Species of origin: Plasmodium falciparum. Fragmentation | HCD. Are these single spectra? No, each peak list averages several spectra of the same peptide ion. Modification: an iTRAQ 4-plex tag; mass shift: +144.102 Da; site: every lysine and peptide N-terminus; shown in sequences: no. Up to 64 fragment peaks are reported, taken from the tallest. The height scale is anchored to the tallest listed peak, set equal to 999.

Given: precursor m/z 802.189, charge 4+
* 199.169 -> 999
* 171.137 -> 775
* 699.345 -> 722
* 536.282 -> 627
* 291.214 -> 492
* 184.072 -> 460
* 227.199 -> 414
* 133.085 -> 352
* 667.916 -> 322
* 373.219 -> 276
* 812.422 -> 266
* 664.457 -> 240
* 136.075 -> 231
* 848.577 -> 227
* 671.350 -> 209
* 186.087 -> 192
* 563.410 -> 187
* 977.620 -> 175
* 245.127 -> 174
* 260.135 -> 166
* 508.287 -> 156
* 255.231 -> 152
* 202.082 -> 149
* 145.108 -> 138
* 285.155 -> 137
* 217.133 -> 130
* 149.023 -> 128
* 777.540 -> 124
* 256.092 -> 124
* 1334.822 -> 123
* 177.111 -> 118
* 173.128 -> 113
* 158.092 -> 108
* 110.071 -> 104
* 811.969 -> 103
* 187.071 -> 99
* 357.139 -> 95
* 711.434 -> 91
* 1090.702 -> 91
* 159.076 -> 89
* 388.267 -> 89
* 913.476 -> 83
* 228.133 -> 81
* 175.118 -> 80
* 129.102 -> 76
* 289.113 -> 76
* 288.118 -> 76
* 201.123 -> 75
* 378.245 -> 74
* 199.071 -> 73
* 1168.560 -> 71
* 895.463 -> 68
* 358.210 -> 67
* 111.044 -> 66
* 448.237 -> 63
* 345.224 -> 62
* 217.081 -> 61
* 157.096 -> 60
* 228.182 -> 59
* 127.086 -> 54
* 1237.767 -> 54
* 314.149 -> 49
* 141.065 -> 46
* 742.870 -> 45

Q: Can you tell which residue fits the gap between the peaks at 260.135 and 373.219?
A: The spacing comes out at 113.084. That corresponds to leucine or isoleucine (L/I), residue mass 113.084.

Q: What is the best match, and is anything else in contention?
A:
* DIYYITGESINAVSNSPFLEALTKK, probability 99%

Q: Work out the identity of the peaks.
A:
Imm-Y: 136.075
int(TG-H2O): 141.065
cleaved tag: 145.108
int(NA-CO): 158.092
int(TG): 159.076
int(SI-CO): 173.128
int(SN-H2O): 184.072
int(NA): 186.087
int(GE): 187.071
int(ES-H2O): 199.071
int(SI): 201.123
int(SN): 202.082
int(ES): 217.081
int(PF-CO): 217.133
int(IN): 228.133
int(PF): 245.127
b1: 260.135
int(NAV): 285.155
int(TGE): 288.118
int(SNS): 289.113
y1: 291.214
a2: 345.224
int(PFL): 358.210
b2: 373.219
a3: 508.287
b3: 536.282
y2: 563.410
y3: 664.457
y9++: 667.916
a4: 671.350
b4: 699.345
y10++: 711.434
y4: 777.540
y12++: 811.969
b5: 812.422
y5: 848.577
b6-H2O: 895.463
b6: 913.476
y6: 977.620
y7: 1090.702
b9-H2O: 1168.560
y8: 1237.767
y9: 1334.822

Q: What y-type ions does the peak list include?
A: y1, y2, y3, y4, y5, y6, y7, y8, y9, y10 and y12.

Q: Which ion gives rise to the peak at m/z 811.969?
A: m/z 811.969: y12++, the last 12 residues (SNSPFLEALTKK), charge 2+.

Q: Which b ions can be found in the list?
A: b1, b2, b3, b4, b5 and b6.